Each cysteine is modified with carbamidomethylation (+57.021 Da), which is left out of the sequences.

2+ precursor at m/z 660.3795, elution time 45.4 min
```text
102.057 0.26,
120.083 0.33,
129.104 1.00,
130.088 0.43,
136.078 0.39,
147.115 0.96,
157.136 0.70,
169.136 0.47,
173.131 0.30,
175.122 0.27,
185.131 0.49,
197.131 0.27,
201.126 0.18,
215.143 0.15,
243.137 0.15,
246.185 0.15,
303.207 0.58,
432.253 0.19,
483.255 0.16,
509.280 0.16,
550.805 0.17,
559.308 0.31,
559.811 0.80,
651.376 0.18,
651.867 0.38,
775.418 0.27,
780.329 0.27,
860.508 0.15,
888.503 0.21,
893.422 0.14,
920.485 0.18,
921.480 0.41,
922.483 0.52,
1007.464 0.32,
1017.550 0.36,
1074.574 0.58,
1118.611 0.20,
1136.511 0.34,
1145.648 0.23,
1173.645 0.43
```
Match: RALAEFSIEGVK
Match confidence: 90%
Error: +15.1 ppm | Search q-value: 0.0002 | Protein match: Biotin carboxylase (accC, A0A2X0Q9Z0) | Protein positions: 406-417 | Neutral mass: 1318.744 Da | Stretches of unproven order: R1-S7
Annotation: y(1)+ (147.12), y(2)+ (246.19), y(3)+ (303.21), y(4)+ (432.25), b(7)+ (775.42), b(8)+ (888.50), b(9)+ (1017.55), b(9)++ (509.28), b(10)+ (1074.57), b(11)+ (1173.65), y(1)-H2O+ (129.10), y(1)-NH3+ (130.09), y(11)-H2O+ (1145.65), a(8)+ (860.51), precursor-H2O++ (651.38), precursor-NH3++ (651.87), imm E (102.06), imm F (120.08)

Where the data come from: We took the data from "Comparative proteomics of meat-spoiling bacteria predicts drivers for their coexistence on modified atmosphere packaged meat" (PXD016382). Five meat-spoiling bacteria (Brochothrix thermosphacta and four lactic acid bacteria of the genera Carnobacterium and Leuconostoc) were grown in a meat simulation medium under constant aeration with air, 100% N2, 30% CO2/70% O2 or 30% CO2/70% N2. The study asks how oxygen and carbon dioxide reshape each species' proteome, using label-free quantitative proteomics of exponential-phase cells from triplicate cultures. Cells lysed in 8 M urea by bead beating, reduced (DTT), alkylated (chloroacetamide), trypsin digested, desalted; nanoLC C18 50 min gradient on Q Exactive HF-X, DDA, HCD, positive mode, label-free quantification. Recorded for this sample: material: bacterial cells; medium: meat simulation medium; time: exponential growth phase. Protein cleavage by trypsin. Spectra from Q Exactive HF-X, fragmentation method HCD.